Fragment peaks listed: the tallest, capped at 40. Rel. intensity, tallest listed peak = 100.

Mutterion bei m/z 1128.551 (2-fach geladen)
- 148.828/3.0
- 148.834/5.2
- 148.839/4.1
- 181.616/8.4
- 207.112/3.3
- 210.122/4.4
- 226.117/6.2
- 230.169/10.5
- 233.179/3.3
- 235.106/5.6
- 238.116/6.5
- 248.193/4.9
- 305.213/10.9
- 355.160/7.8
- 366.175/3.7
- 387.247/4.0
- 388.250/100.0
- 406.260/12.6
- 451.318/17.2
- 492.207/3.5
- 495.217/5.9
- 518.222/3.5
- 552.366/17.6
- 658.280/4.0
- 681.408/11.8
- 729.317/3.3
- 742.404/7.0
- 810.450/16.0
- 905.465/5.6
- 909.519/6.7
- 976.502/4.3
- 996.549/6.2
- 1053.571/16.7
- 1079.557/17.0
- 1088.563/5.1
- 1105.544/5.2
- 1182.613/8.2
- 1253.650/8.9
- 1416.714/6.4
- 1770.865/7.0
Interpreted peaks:
m/z 207.112: YA-CO internal
m/z 226.117: PQ internal
m/z 235.106: YA internal
m/z 305.213: cleaved tag
m/z 355.160: PQE internal
m/z 451.318: y1
m/z 492.207: QEYA internal
m/z 518.222: PQEY internal
m/z 552.366: y2
m/z 681.408: y3
m/z 742.404: b4-H3PO4
m/z 810.450: y4
m/z 905.465: b5-H3PO4
m/z 909.519: y5
m/z 976.502: b6-H3PO4
m/z 996.549: y6
m/z 1053.571: y7
m/z 1079.557: prec-H3PO4++
m/z 1105.544: b7-H3PO4
m/z 1182.613: y8
m/z 1253.650: y9
m/z 1416.714: y10
m/z 1770.865: y13
Best candidate: (tmtpro)-T(ph)PQEYAEGSVEETK(tmtpro)
Probability: 0.99
Molecular formula: C82[13C]14H153N18[15N]4O37P
Calculated mass: 2255.0856 Da
Explained intensity: 52%
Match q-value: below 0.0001
Protein: Very large A-kinase anchor protein (CRYBG3, Q68DQ2)
Position in protein: 1895-1908
Taxon: Homo sapiens

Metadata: Biological source: Homo sapiens. Sample conditions: strain: RPE1; material: cells; tmt mix: wild type and Cdh1 mutant, barasertib and untreated. Protein cleavage by trypsin. The fragmentation method was HCD, and the measurements were made on Orbitrap Eclipse.